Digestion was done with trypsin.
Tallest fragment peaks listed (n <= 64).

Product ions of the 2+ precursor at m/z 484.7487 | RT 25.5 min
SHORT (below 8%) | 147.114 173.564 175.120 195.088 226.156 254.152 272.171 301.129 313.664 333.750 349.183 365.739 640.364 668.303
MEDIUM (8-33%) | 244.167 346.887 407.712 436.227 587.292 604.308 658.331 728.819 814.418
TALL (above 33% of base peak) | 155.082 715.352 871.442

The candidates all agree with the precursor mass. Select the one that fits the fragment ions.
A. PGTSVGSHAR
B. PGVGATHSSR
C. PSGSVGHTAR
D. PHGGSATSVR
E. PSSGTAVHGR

B (PGVGATHSSR). b and y ions with a match: 6 for A, 11 for B, 4 for C, 3 for D and 4 for E.

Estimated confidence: 0.99
Peak labels:
mz,ion
175.120,y1
349.183,y3
587.292,y5
658.331,y6
715.352,y7
814.418,y8
407.712,y8++
871.442,y9
436.227,y9++
155.082,b2
254.152,b3
226.156,a3